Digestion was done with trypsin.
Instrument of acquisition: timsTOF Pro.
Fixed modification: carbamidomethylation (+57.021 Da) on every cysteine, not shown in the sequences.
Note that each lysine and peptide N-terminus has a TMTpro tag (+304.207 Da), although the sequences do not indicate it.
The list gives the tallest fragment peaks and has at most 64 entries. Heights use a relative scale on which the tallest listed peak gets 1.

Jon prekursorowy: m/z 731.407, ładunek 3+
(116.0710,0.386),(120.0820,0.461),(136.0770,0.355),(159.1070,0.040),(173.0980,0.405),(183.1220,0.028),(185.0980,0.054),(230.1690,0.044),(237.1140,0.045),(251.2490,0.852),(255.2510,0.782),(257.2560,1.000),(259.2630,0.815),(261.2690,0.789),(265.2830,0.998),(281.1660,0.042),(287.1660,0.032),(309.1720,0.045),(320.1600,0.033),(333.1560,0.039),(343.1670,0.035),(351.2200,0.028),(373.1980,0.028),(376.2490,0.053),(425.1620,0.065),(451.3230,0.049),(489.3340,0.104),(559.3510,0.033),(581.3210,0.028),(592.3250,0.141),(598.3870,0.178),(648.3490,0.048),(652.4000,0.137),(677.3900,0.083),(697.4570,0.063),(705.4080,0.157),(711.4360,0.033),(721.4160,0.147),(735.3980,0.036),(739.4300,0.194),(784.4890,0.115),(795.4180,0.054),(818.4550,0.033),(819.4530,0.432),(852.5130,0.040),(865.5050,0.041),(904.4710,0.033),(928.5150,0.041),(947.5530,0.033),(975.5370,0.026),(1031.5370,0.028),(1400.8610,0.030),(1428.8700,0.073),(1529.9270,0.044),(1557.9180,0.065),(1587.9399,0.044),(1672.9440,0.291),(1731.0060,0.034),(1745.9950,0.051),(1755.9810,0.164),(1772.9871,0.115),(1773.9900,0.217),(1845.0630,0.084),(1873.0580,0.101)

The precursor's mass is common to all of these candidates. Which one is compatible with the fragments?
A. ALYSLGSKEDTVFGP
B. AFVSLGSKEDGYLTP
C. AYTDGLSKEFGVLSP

ALYSLGSKEDTVFGP, labeled A. b and y ions matched: 12 for A, 2 for B and 2 for C.

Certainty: 0.99
Peak annotations:
m/z 116.0710: y1
m/z 120.0820: imm. F
m/z 136.0770: imm. Y
m/z 320.1600: y3
m/z 376.2490: b1
m/z 489.3340: b2
m/z 652.4000: b3
m/z 711.4360: a4
m/z 721.4160: b4-18
m/z 739.4300: b4
m/z 852.5130: b5
m/z 928.5150: b12-17^2
m/z 1428.8700: b8
m/z 1529.9270: a9
m/z 1557.9180: b9
m/z 1672.9440: b10
m/z 1745.9950: a11
m/z 1755.9810: b11-18
m/z 1773.9900: b11
m/z 1845.0630: a12
m/z 1873.0580: b12